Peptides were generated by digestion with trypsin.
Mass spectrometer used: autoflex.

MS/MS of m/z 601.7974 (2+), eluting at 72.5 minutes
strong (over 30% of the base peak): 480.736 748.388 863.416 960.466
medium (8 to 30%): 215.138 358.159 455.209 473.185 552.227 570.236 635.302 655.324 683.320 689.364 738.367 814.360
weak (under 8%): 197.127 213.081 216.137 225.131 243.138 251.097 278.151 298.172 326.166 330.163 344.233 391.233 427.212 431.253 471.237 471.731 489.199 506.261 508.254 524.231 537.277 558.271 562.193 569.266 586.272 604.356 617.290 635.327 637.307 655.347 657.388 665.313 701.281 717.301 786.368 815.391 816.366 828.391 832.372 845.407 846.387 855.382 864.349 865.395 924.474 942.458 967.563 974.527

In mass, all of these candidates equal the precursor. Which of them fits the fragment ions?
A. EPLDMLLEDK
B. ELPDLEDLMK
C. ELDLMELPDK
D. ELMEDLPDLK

Which one? B, ELPDLEDLMK. Ion types: b and y; matched: 4 for A, 10 for B, 6 for C and 5 for D.

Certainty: 0.99
Assigned peaks:
mz,ion
215.138,a2
278.151,y2
326.166,internal-LPD
358.159,internal-DLE
391.233,y3
455.209,b4
471.731,y8-18^2
473.185,internal-DLED
480.736,y8^2
489.199,internal-EDLM
506.261,y4
537.277,y9^2
570.236,internal-PDLED
617.290,y5-18
635.302,y5
683.320,internal-PDLEDL
748.388,y6
845.407,y7-18
846.387,y7-17
863.416,y7
942.458,y8-18
960.466,y8